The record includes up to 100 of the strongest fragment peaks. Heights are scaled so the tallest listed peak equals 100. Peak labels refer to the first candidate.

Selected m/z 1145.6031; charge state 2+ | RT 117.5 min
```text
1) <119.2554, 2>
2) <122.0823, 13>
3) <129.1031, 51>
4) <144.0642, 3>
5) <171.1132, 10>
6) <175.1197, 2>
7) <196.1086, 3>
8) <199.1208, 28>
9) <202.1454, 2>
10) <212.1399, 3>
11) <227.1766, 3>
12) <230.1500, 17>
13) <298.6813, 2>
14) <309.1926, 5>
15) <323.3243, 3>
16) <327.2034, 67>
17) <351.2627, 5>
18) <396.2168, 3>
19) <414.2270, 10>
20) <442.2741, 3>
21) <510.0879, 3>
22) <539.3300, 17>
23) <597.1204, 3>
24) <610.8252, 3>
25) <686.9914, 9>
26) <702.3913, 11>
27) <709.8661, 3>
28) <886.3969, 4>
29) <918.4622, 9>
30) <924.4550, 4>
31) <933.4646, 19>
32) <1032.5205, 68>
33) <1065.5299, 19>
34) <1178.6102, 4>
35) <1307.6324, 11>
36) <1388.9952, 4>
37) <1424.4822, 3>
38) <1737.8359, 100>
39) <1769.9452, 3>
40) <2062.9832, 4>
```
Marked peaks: 1737.8359 = y15, 1032.5205 = y18(2+), 327.2034 = internal PTK, 1065.5299 = y9, 933.4646 = y16(2+), 230.1500 = internal TK, 539.3300 = y5, 702.3913 = y6, 171.1132 = internal LG, 918.4622 = y8, 309.1926 = internal PTK-H2O, 1178.6102 = y10, 924.4550 = y16-H2O(2+), 212.1399 = internal TK-H2O, 227.1766 = b2, 442.2741 = y4, 175.1197 = y1
Proposed peptides:
1) LIPTKPMCVEIFSEYPPLGR (very strong, 99%)
Elemental formula: C106H168N24O28S2; Theoretical neutral mass: 2289.1901 Da; Matched intensity: 67%; Cleavages seen: 10 of 19; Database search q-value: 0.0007; Order taken from the database: P3-T4, P6-E10, S13-E14, P17-G19

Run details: The origin of the sample is Paramecium tetraurelia. Experimental condition: material: whole-cell extract; time: beginning of sexual cycle (meiosis); medium: WGP medium, then starved; extract: anti-FLAG immunoprecipitate. Digestion was done with trypsin. The mass spectrometer used for acquisition was Q Exactive.